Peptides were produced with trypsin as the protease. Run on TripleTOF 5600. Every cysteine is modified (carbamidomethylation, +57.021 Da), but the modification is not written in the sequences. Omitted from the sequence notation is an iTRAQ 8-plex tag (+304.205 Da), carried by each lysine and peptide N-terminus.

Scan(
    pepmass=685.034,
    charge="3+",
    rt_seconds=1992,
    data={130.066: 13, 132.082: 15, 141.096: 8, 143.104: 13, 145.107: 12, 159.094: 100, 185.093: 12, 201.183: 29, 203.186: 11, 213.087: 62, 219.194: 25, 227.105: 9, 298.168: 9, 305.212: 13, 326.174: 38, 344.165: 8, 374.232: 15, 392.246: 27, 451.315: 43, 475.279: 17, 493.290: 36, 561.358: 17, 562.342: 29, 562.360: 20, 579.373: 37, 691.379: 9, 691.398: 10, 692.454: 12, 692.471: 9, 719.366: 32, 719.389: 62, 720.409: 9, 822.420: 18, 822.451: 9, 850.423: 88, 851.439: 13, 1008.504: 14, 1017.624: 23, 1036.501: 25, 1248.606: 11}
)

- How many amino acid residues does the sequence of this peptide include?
  12 amino acid residues.

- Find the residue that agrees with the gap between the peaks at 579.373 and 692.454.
  Gap 113.081: leucine or isoleucine (L/I), residue mass 113.084.

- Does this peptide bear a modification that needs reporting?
  None.

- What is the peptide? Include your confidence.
  1) STPEMWPDLIQK (confidence 0.99)

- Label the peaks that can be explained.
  [(159.094, "immonium W"), (213.087, "internal PD"), (305.212, "intact tag"), (392.246, "b1"), (451.315, "y1"), (475.279, "b2-H2O"), (493.290, "b2"), (562.342, "a3"), (579.373, "y2"), (692.454, "y3"), (719.389, "b4"), (822.451, "y11-H2O^2"), (850.423, "b5"), (1008.504, "a6"), (1017.624, "y6"), (1036.501, "b6"), (1248.606, "b8")]

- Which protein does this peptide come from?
  Beta-galactosidase (Ahy_A08g039298, A0A445BVV8), residues 70 to 81 (shared; other genes: 4).

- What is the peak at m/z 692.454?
  The peak at m/z 692.454 is assigned to y3, which represents the last 3 residues (IQK), charge 1+.

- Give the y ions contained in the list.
  y1, y2, y3 and y6.

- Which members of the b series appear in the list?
  b1, b2, b4, b5, b6 and b8.